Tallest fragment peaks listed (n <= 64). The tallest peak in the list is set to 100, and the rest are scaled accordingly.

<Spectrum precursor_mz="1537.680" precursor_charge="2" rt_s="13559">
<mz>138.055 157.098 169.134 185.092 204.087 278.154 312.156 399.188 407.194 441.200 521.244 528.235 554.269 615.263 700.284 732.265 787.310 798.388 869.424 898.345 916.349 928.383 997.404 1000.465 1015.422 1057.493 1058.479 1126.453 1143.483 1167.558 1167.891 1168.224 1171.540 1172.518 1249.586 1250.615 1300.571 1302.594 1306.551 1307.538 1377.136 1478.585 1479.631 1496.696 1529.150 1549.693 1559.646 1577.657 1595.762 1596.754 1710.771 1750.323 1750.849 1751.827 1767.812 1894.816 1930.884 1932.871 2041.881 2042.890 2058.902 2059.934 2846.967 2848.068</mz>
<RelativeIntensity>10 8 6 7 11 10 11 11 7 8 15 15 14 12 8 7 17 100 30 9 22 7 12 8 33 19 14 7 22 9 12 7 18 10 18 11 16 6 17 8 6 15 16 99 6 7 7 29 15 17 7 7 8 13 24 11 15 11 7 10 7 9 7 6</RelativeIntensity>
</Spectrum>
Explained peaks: 798.388 [y6], 1496.696 [y13], 1015.422 [b10], 869.424 [y7], 1577.657 [b15], 1767.812 [y16], 1143.483 [b11], 916.349 [b9], 1057.493 [y9], 1171.540 [y10], 1306.551 [b12], 1596.754 [y14 iso1], 787.310 [b8], 1300.571 [y11], 1930.884 [y17], 521.244 [int(PFFE)], 1595.762 [y14], 1478.585 [b14], 528.235 [b5], 554.269 [y4], 615.263 [b6], 997.404 [b10-H2O], 399.188 [b4], 312.156 [int(PVD)], 278.154 [y2], 898.345 [b9-H2O], 1000.465 [y8], 441.200 [int(PVDE)], 157.098 [a2], 407.194 [y3], 1559.646 [b15-H2O], 185.092 [b2], 1126.453 [b11-NH3]
Proposed sequence: SPVDESGDEVQYGDVPVENGMAPFFEMK selected as M+1
Assignment confidence: highly likely, 90%
PTMs: none
Chemical formula: C134H197N31O48S2
Calculated monoisotopic mass: 3072.3369 Da
Share of listed intensity explained: 70%
Measured neutral mass: 3073.345 Da (M+1 peak)

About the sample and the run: Material from Homo sapiens was analysed. Sample details: material: cells; extract: HLA class I bound peptides (immunoprecipitation); fraction: SCX fraction 1. The technique used to fragment the peptides was HCD.